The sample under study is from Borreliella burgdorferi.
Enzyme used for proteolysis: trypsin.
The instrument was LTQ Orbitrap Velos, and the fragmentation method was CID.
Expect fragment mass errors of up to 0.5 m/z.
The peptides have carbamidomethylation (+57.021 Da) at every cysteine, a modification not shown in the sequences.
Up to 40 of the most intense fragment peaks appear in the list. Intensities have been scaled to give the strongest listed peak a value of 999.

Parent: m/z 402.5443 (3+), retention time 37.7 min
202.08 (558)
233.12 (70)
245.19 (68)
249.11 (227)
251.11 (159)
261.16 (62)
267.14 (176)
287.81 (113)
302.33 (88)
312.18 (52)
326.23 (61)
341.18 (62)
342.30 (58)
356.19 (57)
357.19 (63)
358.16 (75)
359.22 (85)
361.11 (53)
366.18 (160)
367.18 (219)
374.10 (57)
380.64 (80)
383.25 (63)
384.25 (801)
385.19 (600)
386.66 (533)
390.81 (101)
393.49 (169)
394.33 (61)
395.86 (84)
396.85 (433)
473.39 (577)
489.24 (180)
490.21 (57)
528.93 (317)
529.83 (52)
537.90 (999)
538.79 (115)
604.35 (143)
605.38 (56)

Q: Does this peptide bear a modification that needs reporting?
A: No modification to report.

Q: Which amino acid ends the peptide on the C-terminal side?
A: That is lysine (K).

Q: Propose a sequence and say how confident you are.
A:
#1 MENNIDTLKK [99%]

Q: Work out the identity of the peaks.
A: y(5) 604.35, y(5)^3 202.08, y(8)^2 473.39, y(9)^2 537.90, b(2) 261.16, b(3)-H2O 357.19, b(3)-NH3 358.16, a(2) 233.12, y(6)^2 or b(6)^2 359.22, y(4) or b(4) 489.24, p-H2O^3 396.85, y(5) iso1 605.38

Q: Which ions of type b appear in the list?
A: b2.

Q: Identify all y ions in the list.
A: y5, y8 and y9.

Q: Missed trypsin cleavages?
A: 1, C-terminal to K9.